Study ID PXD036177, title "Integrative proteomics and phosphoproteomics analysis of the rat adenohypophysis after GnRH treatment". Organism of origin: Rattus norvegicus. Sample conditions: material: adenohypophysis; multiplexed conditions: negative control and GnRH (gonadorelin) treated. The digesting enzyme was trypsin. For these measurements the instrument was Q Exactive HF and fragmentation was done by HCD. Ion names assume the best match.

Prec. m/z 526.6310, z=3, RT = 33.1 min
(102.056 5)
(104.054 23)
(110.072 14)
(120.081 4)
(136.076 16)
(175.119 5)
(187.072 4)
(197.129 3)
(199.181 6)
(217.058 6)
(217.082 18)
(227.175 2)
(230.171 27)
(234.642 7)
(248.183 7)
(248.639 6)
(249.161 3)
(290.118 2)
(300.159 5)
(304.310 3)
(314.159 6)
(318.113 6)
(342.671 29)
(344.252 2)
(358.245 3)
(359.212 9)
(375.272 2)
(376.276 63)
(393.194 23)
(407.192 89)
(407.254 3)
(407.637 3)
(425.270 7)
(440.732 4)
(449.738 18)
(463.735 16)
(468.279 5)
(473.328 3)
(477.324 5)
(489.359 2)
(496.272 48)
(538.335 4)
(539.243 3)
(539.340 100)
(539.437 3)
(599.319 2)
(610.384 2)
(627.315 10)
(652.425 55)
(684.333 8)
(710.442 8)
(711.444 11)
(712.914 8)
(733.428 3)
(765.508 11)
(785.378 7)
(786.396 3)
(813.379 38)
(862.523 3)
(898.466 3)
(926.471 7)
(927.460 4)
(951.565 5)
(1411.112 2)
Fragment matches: 102.056 (imm E) | 104.054 (imm M) | 110.072 (imm H) | 136.076 (imm Y) | 187.072 (int. GE) | 199.181 (int. IL-CO) | 227.175 (int. IL) | 230.171 (cleaved tag) | 248.639 (b2++) | 314.159 (b3++) | 318.113 (int. MGE) | 342.671 (b4++) | 359.212 (b1) | 376.276 (y1) | 407.192 (b5++) | 463.735 (b6++) | 468.279 (a2) | 496.272 (b2) | 539.340 (y2) | 599.319 (a3) | 627.315 (b3) | 652.425 (y3) | 684.333 (b4) | 765.508 (y4) | 785.378 (a5) | 813.379 (b5) | 898.466 (a6) | 926.471 (b6) | 951.565 (y6)
First choice: [TMT6plex]-EHMGEILYK[TMT6plex] (99%)
Modifications: a TMT 6/10/11-plex tag on the N-terminus and a TMT 6/10/11-plex tag on K9 | Theoretical neutral mass: 1576.8689 Da | Precursor mass error: +1.4 ppm | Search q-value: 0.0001 | Measured neutral mass: 1576.871 Da | Order not shown by the fragments: none